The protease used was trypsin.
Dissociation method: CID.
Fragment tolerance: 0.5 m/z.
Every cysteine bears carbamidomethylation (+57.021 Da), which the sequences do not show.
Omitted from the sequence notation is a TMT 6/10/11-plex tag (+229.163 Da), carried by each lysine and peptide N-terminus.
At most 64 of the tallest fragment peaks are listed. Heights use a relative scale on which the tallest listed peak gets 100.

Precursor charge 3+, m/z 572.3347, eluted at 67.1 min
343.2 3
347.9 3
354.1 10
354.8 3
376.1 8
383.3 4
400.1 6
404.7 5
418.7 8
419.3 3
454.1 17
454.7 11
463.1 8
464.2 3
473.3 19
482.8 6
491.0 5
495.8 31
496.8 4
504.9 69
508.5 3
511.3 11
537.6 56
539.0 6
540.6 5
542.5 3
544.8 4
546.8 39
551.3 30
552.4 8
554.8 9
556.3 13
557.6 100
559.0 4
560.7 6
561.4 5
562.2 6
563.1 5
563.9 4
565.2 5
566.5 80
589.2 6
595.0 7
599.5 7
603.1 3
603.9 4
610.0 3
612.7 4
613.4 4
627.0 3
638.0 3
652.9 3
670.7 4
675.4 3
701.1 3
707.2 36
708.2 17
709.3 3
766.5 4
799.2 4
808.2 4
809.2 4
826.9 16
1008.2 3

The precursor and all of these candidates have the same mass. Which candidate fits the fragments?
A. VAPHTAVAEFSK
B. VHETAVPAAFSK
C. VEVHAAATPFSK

Choice C (VEVHAAATPFSK). Count of matched b and y ions: 7 for A, 7 for B and 17 for C.

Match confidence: 99%
Annotated peaks: y1 376.1 | y2 463.1 | y4 707.2 | y4^2 354.1 | y8^2 511.3 | b7^2 454.1 | b8^2 504.9 | b8-H2O^2 495.8 | precursor-H2O^3 566.5 | y2 iso1 464.2 | y4 iso1 708.2